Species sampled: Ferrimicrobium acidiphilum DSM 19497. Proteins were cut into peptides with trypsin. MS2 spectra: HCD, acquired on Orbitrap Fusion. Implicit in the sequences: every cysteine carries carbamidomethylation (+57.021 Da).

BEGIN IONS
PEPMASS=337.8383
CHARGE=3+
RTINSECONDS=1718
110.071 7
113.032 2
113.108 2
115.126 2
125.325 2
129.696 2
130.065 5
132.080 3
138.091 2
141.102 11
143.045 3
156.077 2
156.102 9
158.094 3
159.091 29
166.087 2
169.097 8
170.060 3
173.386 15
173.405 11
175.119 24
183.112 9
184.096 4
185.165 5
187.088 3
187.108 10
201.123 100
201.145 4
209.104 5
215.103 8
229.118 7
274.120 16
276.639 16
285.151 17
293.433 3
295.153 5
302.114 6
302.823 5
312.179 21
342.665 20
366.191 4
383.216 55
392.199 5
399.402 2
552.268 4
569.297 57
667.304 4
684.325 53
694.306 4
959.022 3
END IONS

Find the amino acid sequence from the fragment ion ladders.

A precursor at m/z 337.8383 with charge 3+ means a neutral mass of 1010.493 Da.

y series, C-terminal end first, starting from the mass of water plus a proton (19.018):
y1 175.119: +156.101 = R
y2 312.179: +137.060 = H
y3 383.216: +71.037 = A
y4 569.297: +186.081 = W
y5 684.325: +115.028 = D
Taking the last y ion from MH+ leaves 327.18 = an unassigned stretch

That gives <gap 327.18>DWAHR; these steps do not settle the rest.

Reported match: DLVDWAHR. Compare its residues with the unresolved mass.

327.18 Da is DLV, whose residues add up to 327.179.
Calculated mass 1010.493 Da; observed 1010.493 Da.

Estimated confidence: confident
Assignments: 110.071 = immonium H; 158.094 = y1-17; 159.091 = immonium W; 175.119 = y1; 187.108 = VD-28 internal; 201.123 = a2; 209.104 = AH internal; 215.103 = VD internal; 229.118 = b2; 274.120 = DW-28 internal; 276.639 = y4-17^2+; 285.151 = y4^2+; 295.153 = y2-17; 302.114 = DW internal; 312.179 = y2; 342.665 = y5^2+; 366.191 = y3-17; 383.216 = y3; 392.199 = y6^2+; 552.268 = y4-17; 569.297 = y4; 684.325 = y5